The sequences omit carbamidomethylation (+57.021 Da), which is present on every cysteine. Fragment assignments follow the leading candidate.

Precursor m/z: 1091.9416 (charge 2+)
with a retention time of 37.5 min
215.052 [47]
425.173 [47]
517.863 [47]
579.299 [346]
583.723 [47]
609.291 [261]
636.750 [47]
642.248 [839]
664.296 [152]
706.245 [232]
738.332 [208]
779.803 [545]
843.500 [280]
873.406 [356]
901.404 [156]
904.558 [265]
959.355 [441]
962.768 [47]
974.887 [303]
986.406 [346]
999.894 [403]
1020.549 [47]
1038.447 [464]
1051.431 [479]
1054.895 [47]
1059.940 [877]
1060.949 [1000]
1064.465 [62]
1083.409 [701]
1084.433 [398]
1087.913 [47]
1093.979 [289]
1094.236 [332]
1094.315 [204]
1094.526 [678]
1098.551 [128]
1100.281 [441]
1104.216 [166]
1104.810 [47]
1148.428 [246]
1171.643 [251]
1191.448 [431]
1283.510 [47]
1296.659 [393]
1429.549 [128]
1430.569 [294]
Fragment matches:
y5	609.291
y11	1429.549
y12^2	779.803
y15^2	974.887
b7	901.404
b8	1038.447
a7	873.406
precursor-CH4SO^2	1059.940
precursor-NH3^2	1083.409
Assignment: SFNYIEFHCNM[Oxidation]DGYVDR
How sure: probable, 90%
PTMs: oxidation on M11
Calculated monoisotopic mass: 2181.8884 Da
Error: -9.1 ppm
Explained intensity: 28%
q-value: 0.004
Measured neutral mass: 2181.869 Da
Residues the ladder does not order: S1-F2, N3-I5, C9-D12, G13-R17

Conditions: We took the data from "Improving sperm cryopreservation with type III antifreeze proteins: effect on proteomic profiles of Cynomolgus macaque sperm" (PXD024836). Conditions of this sample: organism: Macaca fascicularis; material: sperm. Digest: trypsin. The spectra were recorded on timsTOF Pro.